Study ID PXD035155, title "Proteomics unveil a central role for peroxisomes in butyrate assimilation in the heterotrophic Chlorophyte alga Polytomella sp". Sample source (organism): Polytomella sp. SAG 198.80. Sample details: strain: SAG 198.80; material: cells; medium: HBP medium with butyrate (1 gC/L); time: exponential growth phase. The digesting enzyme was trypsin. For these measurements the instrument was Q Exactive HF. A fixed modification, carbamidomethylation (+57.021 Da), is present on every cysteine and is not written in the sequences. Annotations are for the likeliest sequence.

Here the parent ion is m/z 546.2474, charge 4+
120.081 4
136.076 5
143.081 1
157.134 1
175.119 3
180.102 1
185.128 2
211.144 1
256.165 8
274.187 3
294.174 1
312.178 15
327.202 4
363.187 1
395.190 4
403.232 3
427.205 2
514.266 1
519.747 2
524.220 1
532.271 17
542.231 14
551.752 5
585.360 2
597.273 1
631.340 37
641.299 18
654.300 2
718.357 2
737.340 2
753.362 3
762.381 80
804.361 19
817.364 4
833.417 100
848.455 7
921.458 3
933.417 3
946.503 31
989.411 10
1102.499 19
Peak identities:
* 175.12 = y1
* 312.18 = y2
* 427.21 = y3
* 542.23 = y4
* 641.30 = y5
* 804.36 = y6
* 597.27 = b5
* 654.30 = b6
* 817.36 = b7
* 1102.50 = b10
* 551.75 = b10 2+
* 524.22 = y4-H2O
* 753.36 = b7-CH4SO
* 120.08 = imm F
* 136.08 = imm Y
First choice: LM[Oxidation]QAHGYIGDFEYVDDHR
Est. probability: 99%
Mass error: +0.9 ppm; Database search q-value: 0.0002; Source protein: 30S ribosomal protein S8, chloroplastic (PPAR00522_LOCUS7268, A0A7S0YBE7); Position in protein: 40-57; Measured neutral mass: 2180.960 Da; Order not fixed by the main ion series: L1-H5, I8-D10, F11-E12
Probably co-isolated: AALAMVEEVR (2+), giving b2 143.08, b3 256.17, y2 274.19, b4 327.20, y3 403.23, y4 532.27, y5 631.34, y6 762.38, y7 833.42, y8 946.50